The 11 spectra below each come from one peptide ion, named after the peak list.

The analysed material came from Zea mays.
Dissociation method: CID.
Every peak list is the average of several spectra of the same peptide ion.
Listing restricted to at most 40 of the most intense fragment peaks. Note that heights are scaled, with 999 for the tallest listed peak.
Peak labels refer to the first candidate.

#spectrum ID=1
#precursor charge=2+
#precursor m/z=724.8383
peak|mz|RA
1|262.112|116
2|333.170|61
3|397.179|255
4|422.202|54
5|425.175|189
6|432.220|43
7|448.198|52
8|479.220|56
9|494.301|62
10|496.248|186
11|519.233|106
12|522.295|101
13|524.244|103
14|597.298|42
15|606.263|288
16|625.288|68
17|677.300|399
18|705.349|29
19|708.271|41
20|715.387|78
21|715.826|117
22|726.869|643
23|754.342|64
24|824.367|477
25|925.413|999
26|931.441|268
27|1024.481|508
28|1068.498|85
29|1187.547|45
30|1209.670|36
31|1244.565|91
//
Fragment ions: 262.112 = b3+; 333.170 = y3+; 397.179 = a4+; 425.175 = b4+; 448.198 = y4+; 496.248 = a5+; 519.233 = y5+; 524.244 = b5+; 597.298 = a6+; 606.263 = y6+; 625.288 = b6+; 677.300 = y7+; 715.826 = precursor-H2O++; 754.342 = b7-H2O+; 824.367 = y8+; 925.413 = y9+; 1024.481 = y10+; 1187.547 = y11+; 1244.565 = y12+
Putative peptide: GFGYVTFASADDAK, probability 99%

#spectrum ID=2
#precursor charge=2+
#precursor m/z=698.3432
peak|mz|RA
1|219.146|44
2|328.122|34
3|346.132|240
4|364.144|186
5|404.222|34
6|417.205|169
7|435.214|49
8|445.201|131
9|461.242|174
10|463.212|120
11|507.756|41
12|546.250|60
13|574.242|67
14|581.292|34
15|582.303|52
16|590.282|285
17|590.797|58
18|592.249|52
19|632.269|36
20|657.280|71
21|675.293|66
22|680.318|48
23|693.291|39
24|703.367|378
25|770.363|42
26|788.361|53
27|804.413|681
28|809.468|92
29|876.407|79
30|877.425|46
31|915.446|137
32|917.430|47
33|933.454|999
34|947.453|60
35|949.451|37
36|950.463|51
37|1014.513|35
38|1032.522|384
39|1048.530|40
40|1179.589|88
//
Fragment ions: 346.132 = b3-H2O+; 364.144 = b3+; 404.222 = y3+; 435.214 = a4+; 445.201 = b4-H2O+; 461.242 = y4+; 463.212 = b4+; 507.756 = y9-H2O++; 574.242 = b5-H2O+; 581.292 = y10-H2O++; 590.282 = y5+; 592.249 = b5+; 675.293 = b6-H2O+; 693.291 = b6+; 703.367 = y6+; 788.361 = b7-H2O+; 804.413 = y7+; 915.446 = y8-H2O+; 933.454 = y8+; 1014.513 = y9-H2O+; 1032.522 = y9+; 1179.589 = y10+
Putative peptide: ESFVETLEGWAK, probability 99%

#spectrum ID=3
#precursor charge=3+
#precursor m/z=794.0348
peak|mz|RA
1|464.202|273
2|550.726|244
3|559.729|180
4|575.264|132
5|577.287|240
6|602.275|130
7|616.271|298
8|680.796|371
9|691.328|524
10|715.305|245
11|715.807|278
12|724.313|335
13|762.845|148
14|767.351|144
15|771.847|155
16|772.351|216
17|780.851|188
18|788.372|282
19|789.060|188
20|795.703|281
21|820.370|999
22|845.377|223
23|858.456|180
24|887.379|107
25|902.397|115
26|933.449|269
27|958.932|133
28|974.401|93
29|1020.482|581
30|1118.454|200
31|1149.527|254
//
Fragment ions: 464.202 = y4+; 550.726 = b11-H2O++; 559.729 = b11++; 575.264 = y10++; 577.287 = y5+; 616.271 = b12++; 680.796 = b13++; 691.328 = y6+; 715.305 = b14-H2O++; 715.807 = b14-H2O++ iso1; 724.313 = b14++; 771.847 = b15-H2O++; 772.351 = b15-H2O++ iso1; 780.851 = b15++; 820.370 = y7+; 845.377 = b16++; 887.379 = b8+; 902.397 = b17++; 933.449 = y8+; 958.932 = b18++; 974.401 = b9+; 1020.482 = y9+; 1118.454 = b11+; 1149.527 = y10+
Putative peptide: FIGHESSESSGLESLENLSDSR, probability 90%

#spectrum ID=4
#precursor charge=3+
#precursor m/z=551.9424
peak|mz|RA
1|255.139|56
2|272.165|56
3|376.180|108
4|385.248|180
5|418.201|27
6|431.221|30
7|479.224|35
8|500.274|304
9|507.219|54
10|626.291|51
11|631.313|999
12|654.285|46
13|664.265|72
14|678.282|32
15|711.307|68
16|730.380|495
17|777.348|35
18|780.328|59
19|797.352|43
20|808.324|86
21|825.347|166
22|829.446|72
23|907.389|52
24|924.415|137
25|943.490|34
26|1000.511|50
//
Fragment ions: 255.139 = y2-NH3+; 272.165 = y2+; 376.180 = b3+; 385.248 = y3+; 418.201 = internal-FGNV; 479.224 = a4+; 500.274 = y4+; 507.219 = b4+; 626.291 = a5+; 631.313 = y5+; 654.285 = b5+; 711.307 = b6+; 730.380 = y6+; 797.352 = a7+; 808.324 = b7-NH3+; 825.347 = b7+; 829.446 = y7+; 907.389 = b8-NH3+; 924.415 = b8+; 943.490 = y8+; 1000.511 = y9+
Putative peptide: FLDMFGNVVMDIPR, probability 99%

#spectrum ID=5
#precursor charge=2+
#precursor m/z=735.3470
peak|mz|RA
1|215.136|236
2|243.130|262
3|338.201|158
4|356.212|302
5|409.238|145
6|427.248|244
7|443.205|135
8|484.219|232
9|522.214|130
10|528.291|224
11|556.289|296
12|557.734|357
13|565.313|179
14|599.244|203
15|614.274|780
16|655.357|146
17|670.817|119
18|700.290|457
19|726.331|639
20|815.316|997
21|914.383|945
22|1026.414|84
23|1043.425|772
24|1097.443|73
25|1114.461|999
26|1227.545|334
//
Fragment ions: 215.136 = a2+; 243.130 = b2+; 338.201 = b3-H2O+; 356.212 = b3+; 409.238 = b4-H2O+; 427.248 = b4+; 484.219 = y4+; 522.214 = y9++; 528.291 = a5+; 556.289 = b5+; 557.734 = y10++; 599.244 = y5+; 614.274 = y11++; 655.357 = b6+; 670.817 = y12++; 700.290 = y6+; 726.331 = precursor-H2O++; 815.316 = y7+; 914.383 = y8+; 1043.425 = y9+; 1097.443 = y10-NH3+; 1114.461 = y10+; 1227.545 = y11+
Putative peptide: EIIAEVDTDHDGR, probability 99%

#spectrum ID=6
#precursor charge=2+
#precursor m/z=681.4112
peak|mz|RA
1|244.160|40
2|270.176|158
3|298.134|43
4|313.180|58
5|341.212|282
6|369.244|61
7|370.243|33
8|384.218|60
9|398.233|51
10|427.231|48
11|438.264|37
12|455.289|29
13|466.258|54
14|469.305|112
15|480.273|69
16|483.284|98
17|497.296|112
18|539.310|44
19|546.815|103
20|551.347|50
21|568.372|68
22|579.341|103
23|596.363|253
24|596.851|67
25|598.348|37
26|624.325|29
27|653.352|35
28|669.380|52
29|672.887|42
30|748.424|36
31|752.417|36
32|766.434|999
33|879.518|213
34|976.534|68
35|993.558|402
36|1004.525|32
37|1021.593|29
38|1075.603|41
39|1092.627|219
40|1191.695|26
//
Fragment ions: 244.160 = y2+; 270.176 = b3+; 298.134 = internal-PAE; 313.180 = internal-VVN; 341.212 = y3+; 369.244 = b4+; 370.243 = b4+ iso1; 455.289 = a5+; 466.258 = b5-NH3+; 469.305 = y4+; 483.284 = b5+; 546.815 = y10++; 568.372 = a6+; 579.341 = b6-NH3+; 596.363 = b6+; 598.348 = y5+; 669.380 = y6+; 672.887 = precursor-NH3++; 748.424 = y7-H2O+; 766.434 = y7+; 879.518 = y8+; 976.534 = y9-NH3+; 993.558 = y9+; 1021.593 = b10+; 1075.603 = y10-NH3+; 1092.627 = y10+; 1191.695 = y11+
Putative peptide: GLVVNLPAEKPPK, probability 99%

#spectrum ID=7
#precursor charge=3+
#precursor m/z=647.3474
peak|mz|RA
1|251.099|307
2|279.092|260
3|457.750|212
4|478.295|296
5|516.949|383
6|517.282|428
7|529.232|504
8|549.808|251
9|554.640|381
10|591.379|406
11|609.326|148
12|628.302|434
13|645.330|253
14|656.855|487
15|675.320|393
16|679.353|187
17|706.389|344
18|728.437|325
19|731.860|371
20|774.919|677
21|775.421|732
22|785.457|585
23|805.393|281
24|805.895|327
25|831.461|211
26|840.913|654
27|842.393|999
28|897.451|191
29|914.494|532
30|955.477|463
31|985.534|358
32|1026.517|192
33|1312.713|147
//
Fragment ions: 251.099 = a2+; 279.092 = b2+; 457.750 = y8++; 478.295 = y4+; 516.949 = y14+++; 517.282 = y14+++ iso1; 529.232 = b4+; 549.808 = y10++; 554.640 = y15+++; 591.379 = y5+; 628.302 = b5+; 656.855 = y12++; 675.320 = b12++; 706.389 = y13++; 728.437 = y6+; 731.860 = b13++; 774.919 = y14++; 775.421 = y14++ iso1; 785.457 = y7+; 805.393 = b14++; 805.895 = b14++ iso1; 831.461 = y15++; 840.913 = b15++; 842.393 = b7+; 897.451 = b16++; 914.494 = y8+; 955.477 = b8+; 985.534 = y9+; 1026.517 = b9+; 1312.713 = y12+
Putative peptide: DYIHVVDLAEGHLFALK, probability 99%

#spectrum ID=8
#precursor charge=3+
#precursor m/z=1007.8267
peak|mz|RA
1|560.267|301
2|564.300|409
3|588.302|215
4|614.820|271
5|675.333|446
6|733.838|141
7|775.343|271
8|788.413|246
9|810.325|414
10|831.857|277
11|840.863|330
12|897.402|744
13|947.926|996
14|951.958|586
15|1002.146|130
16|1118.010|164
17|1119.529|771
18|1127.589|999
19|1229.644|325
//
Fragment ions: 560.267 = b11++; 564.300 = y10++; 588.302 = y5+; 614.820 = y11++; 675.333 = y6+; 775.343 = b15++; 788.413 = y7+; 810.325 = b8+; 831.857 = b16-H2O++; 840.863 = b16++; 897.402 = b17++; 947.926 = b18++; 951.958 = y17++; 1002.146 = precursor-NH3+++; 1119.529 = b11+; 1127.589 = y10+
Putative peptide: GQDHSVADPVLPMDSMITPEILSANVER, probability 90%

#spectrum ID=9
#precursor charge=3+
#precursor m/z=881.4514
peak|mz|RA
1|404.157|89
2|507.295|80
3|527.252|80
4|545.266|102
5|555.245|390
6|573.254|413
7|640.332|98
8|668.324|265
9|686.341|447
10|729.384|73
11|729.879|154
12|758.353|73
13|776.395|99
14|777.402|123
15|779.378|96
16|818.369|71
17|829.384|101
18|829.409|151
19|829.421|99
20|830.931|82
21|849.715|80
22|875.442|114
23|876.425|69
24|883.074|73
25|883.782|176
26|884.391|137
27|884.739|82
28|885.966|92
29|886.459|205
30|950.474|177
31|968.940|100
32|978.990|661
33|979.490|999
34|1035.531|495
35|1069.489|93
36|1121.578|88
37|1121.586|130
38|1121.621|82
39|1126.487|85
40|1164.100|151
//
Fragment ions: 545.266 = a5+; 555.245 = b5-H2O+; 573.254 = b5+; 668.324 = b6-H2O+; 686.341 = b6+; 729.384 = y13++; 776.395 = y22+++; 829.421 = y15++; 875.442 = precursor-H2O+++; 885.966 = y16++; 950.474 = y17++; 978.990 = y18++; 979.490 = y18++ iso1; 1035.531 = b19++; 1164.100 = y22++
Putative peptide: EWSGLIGELEAGGC[Carbamidomethyl]FRPIPSLTPR, probability 90%

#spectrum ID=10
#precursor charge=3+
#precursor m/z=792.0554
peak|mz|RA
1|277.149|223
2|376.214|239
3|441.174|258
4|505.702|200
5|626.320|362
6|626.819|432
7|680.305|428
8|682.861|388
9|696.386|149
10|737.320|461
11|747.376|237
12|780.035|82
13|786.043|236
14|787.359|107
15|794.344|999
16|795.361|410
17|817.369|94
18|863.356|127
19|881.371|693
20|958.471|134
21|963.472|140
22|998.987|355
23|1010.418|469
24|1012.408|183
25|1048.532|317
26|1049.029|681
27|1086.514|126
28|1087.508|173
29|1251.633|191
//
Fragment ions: 441.174 = y3+; 505.702 = y10++; 626.320 = b11++; 626.819 = b11++ iso1; 680.305 = y6+; 682.861 = b12++; 737.320 = y7+; 747.376 = b13++; 786.043 = precursor-H2O+++; 794.344 = y8+; 795.361 = y8+ iso1; 817.369 = y9-CH4SO+; 863.356 = y9-H2O+; 881.371 = y9+; 958.471 = b19-H2O++; 1010.418 = y10+; 1251.633 = b11+
Putative peptide: EDPTLKPILDEIESGGPAAM[Oxidation]M[Oxidation]K, probability 90%

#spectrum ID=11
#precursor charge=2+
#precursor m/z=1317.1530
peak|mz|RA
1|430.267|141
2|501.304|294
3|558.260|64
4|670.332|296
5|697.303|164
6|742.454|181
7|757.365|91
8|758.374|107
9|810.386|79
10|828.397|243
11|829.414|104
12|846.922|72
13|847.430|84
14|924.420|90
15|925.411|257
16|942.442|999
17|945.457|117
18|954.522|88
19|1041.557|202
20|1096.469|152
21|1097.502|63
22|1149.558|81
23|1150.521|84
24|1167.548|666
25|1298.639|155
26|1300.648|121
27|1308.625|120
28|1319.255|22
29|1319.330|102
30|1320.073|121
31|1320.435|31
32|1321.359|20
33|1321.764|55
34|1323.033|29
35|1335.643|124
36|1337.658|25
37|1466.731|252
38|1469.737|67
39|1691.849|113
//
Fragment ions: 430.267 = y4+; 501.304 = y5+; 670.332 = b7+; 742.454 = y7+; 757.365 = b8+; 810.386 = b9-H2O+; 828.397 = b9+; 829.414 = b9+ iso1; 924.420 = b10-H2O+; 925.411 = b10-NH3+; 942.442 = b10+; 954.522 = y9+; 1041.557 = y10+; 1149.558 = b13-H2O+; 1150.521 = b13-NH3+; 1167.548 = b13+; 1298.639 = y12+; 1308.625 = precursor-NH3++; 1335.643 = b15+; 1466.731 = y14+; 1691.849 = y17+
Putative peptide: GALGEEISANPGAPAPC[Carbamidomethyl]SPDQLAAIAR, probability 90%